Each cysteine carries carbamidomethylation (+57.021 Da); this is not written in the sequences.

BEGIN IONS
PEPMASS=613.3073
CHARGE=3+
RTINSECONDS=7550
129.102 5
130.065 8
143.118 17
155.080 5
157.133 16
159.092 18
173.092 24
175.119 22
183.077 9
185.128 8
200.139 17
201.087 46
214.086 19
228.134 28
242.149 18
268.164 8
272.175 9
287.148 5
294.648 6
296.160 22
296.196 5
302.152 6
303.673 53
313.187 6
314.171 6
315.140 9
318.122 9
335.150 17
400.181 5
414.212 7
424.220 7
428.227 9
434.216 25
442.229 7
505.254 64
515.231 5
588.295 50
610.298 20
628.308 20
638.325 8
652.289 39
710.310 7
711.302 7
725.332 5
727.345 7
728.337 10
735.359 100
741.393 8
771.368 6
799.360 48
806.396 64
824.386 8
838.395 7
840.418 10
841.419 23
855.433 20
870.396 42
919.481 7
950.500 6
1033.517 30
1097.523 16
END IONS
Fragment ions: y6-CH4SO (735.359) | y7-CH4SO (806.396) | y4 (505.254) | y5-CH4SO (588.295) | y6 (799.360) | b2 (201.087) | y7 (870.396) | y5 (652.289) | internal-IN (228.134) | y3 (434.216) | a2 (173.092) | b3-H2O (296.160) | y1 (175.119) | b5-H2O (610.298) | b7 (855.433) | b5 (628.308) | internal-IQ (242.149) | imm(W) (159.092) | y2 (335.150) | internal-IN-CO (200.139) | internal-AI-CO (157.133) | y9 (1097.523) | internal-IQW (428.227) | b2-H2O (183.077) | y2-NH3 (318.122) | b6 (741.393) | internal-AI (185.128) | b4 (442.229) | y8-CH4SO (919.481) | b4-H2O (424.220) | internal-WIN (414.212) | b8-H2O (950.500) | internal-AIQ (313.187) | b3 (314.171) | y6++ (400.181)
Best candidate: EAIQWINIAFM[Oxidation]AVCR (prob. 0.99)
PTMs: oxidation on M11 | Formula: C82H128N22O22S2 | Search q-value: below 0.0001 | Protein: Formate acetyltransferase (pfl, Q59934) | Taxon: Streptococcus mutans | Precursor neutral mass: 1836.900 Da

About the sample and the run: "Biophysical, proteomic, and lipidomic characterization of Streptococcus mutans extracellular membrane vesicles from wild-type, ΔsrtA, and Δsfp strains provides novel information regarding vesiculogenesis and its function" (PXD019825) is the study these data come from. The material is from Streptococcus mutans serotype C. The sample: material: cytoplasmic membrane; medium: Terleckyj defined medium; genotype: wild type. Enzymatic digestion was performed using trypsin. Spectra from Q Exactive HF.